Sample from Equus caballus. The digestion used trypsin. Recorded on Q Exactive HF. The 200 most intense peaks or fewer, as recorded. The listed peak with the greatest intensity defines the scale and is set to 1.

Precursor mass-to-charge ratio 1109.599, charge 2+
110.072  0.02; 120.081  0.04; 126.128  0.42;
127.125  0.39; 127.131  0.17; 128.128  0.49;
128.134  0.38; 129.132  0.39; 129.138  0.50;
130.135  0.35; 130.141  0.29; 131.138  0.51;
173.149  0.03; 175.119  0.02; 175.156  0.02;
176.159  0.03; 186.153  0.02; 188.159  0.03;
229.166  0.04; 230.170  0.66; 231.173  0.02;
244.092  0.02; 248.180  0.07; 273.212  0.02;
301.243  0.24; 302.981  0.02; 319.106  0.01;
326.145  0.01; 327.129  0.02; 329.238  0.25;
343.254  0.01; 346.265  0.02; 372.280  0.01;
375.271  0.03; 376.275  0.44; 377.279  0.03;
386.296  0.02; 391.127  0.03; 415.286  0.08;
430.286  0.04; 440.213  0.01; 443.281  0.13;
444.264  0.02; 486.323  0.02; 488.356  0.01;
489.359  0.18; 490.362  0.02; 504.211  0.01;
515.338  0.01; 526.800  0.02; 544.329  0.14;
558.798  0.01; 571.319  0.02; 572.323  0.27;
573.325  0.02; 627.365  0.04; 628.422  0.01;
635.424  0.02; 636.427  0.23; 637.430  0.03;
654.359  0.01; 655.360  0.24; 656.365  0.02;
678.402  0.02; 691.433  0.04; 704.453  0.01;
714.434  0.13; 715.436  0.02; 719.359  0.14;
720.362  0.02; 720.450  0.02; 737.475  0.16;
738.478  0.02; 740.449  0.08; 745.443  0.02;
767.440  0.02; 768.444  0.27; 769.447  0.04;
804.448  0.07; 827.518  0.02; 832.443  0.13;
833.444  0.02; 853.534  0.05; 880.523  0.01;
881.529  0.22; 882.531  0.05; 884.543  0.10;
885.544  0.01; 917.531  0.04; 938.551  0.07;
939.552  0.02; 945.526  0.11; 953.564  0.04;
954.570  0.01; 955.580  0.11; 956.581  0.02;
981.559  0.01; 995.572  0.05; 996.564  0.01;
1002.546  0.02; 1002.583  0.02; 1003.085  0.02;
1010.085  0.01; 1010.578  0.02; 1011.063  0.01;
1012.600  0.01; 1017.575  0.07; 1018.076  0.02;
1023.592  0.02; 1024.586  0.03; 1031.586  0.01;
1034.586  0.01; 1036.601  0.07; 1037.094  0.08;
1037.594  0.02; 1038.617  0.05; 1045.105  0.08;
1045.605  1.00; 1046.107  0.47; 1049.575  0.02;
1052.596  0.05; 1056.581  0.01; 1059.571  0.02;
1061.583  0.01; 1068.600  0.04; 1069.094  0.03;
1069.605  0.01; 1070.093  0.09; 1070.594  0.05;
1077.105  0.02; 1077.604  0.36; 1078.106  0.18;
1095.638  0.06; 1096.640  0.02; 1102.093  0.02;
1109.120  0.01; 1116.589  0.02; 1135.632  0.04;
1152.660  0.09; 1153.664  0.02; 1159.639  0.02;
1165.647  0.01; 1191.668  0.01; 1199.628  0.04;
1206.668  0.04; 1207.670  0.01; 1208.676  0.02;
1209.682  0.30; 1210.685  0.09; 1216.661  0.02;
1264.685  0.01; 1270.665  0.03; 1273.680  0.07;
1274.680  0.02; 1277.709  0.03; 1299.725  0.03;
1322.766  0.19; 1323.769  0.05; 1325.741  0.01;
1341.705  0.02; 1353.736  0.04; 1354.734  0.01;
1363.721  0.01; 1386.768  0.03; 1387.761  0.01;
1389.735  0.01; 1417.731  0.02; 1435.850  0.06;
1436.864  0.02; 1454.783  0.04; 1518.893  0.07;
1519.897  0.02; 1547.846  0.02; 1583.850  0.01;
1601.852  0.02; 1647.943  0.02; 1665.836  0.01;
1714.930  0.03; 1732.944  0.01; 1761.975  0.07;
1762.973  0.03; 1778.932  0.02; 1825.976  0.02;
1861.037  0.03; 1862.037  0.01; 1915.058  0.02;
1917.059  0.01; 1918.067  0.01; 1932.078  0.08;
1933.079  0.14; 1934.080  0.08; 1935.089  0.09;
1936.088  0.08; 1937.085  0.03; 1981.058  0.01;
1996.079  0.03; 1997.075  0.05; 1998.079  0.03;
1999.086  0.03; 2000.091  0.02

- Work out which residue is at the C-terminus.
  Lysine, symbol K.

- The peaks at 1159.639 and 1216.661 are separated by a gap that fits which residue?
  Gap 57.022: glycine (G), residue mass 57.021.

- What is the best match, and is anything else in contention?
  * (+229.16)-VNEM(+15.99)IIGGGM(+15.99)AFTFLK(+229.16) (secure)

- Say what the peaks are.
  {"120.081": "Imm-F", "126.128": "tag reporter", "127.125": "tag reporter", "127.131": "tag reporter", "128.128": "tag reporter", "128.134": "tag reporter", "129.132": "tag reporter", "129.138": "tag reporter", "130.135": "tag reporter", "130.141": "tag reporter", "131.138": "tag reporter", "230.170": "cleaved tag", "231.173": "cleaved tag isotope", "301.243": "a1", "319.106": "int(GGGM(+15.99))", "329.238": "b1", "376.275": "y1", "377.279": "y1 isotope", "391.127": "int(NEM(+15.99))", "415.286": "a2", "443.281": "b2", "489.359": "y2", "490.362": "y2 isotope", "504.211": "int(NEM(+15.99)I)", "544.329": "a3", "571.319": "y8-H2O++", "572.323": "b3", "573.325": "b3 isotope", "636.427": "y3", "637.430": "y3 isotope", "655.360": "b4-CH4SO", "656.365": "b4-CH4SO isotope", "719.359": "b4", "720.362": "b4 isotope", "720.450": "y4-NH3", "737.475": "y4", "738.478": "y4 isotope", "768.444": "b5-CH4SO", "769.447": "b5-CH4SO isotope", "804.448": "a5", "832.443": "b5", "833.444": "b5 isotope", "881.529": "b6-CH4SO", "882.531": "b6-CH4SO isotope", "884.543": "y5", "885.544": "y5 isotope", "917.531": "a6", "938.551": "y6-NH3", "939.552": "y6-NH3 isotope", "945.526": "b6", "955.580": "y6", "956.581": "y6 isotope", "995.572": "b8-CH4SO", "1002.546": "b7", "1038.617": "y7-CH4SO", "1052.596": "b9-CH4SO", "1059.571": "b8", "1077.604": "precursor-CH4SO++", "1078.106": "precursor-CH4SO++ isotope", "1095.638": "y8-CH4SO", "1096.640": "y8-CH4SO isotope", "1116.589": "b9", "1152.660": "y9-CH4SO", "1153.664": "y9-CH4SO isotope", "1159.639": "y8", "1199.628": "y9-NH3", "1209.682": "y10-CH4SO", "1210.685": "y10-CH4SO isotope", "1216.661": "y9", "1270.665": "b11-CH4SO", "1273.680": "y10", "1274.680": "y10 isotope", "1322.766": "y11-CH4SO", "1323.769": "y11-CH4SO isotope", "1386.768": "y11", "1387.761": "y11 isotope", "1417.731": "b12-CH4SO", "1435.850": "y12-CH4SO", "1436.864": "y12-CH4SO isotope", "1778.932": "b15-CH4SO", "1825.976": "y15-CH4SO"}

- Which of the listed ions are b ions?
  b1, b2, b3, b4, b5, b6, b7, b8 and b9.